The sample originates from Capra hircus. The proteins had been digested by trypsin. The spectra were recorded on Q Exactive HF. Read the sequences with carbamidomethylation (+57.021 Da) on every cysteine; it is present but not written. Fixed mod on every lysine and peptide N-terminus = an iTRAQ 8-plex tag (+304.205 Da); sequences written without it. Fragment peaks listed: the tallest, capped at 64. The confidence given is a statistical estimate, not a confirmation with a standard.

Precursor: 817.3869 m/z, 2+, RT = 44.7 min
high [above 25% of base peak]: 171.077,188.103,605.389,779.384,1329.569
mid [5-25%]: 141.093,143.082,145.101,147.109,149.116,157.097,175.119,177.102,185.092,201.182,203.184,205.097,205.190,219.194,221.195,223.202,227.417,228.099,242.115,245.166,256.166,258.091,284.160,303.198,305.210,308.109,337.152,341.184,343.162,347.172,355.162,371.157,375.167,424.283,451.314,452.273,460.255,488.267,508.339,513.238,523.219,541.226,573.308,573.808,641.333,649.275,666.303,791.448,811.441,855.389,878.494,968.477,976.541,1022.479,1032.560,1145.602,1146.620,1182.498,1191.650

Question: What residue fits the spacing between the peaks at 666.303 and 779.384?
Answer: The separation is 113.081, consistent with leucine or isoleucine (L/I) at residue mass 113.084.

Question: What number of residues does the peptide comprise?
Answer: It contains 10 residues.

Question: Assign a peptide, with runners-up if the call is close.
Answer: FCQDLPCFSR (99%)

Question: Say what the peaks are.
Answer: 175.119 (y1) | 305.210 (tag ion) | 424.283 (a1) | 452.273 (b1) | 649.275 (y5-NH3) | 666.303 (y5) | 779.384 (y6) | 855.389 (b4) | 968.477 (b5) | 1022.479 (y8) | 1182.498 (y9)

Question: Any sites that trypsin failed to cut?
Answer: No site was missed.

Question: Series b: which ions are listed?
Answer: b1, b4 and b5.

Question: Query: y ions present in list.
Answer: y1, y5, y6, y8 and y9.